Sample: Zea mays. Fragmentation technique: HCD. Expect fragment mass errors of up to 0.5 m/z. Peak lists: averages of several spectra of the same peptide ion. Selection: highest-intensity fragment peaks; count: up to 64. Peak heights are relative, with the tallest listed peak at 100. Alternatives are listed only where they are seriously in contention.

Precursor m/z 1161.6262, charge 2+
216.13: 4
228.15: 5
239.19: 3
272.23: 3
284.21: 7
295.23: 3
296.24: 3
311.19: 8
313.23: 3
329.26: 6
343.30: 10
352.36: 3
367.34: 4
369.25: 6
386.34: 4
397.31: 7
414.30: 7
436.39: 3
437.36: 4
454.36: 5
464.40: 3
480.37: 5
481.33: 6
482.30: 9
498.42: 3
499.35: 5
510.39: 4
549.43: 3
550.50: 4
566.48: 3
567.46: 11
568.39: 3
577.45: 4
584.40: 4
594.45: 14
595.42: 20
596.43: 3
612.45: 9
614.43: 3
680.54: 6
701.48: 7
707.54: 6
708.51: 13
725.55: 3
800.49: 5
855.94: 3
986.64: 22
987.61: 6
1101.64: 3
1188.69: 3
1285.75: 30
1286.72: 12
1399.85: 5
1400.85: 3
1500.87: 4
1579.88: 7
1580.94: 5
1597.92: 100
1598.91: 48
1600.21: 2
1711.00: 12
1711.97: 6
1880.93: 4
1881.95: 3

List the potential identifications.
LNTLGLLPTNPSDWVSSLAPAR, confident

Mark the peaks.
311.19 → b3-H2O
329.26 → b3
343.30 → y3
397.31 → y4-NH3
414.30 → y4
481.33 → b5-H2O
482.30 → b5-NH3
499.35 → b5
510.39 → y5-NH3
584.40 → a6
594.45 → b6-H2O
595.42 → b6-NH3
612.45 → b6
614.43 → y6
701.48 → y7
707.54 → b7-H2O
708.51 → b7-NH3
725.55 → b7
800.49 → y8
855.94 → y16++
986.64 → y9
987.61 → y9 13C
1101.64 → y10
1188.69 → y11
1285.75 → y12
1286.72 → y12 13C
1399.85 → y13
1400.85 → y13 13C
1500.87 → y14
1579.88 → y15-H2O
1597.92 → y15
1598.91 → y15 13C
1711.00 → y16
1711.97 → y16 13C

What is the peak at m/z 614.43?
The ion observed at m/z 614.43 is y6. It represents the last 6 residues (SLAPAR), charge 1+.

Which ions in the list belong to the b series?
b3, b5, b6 and b7.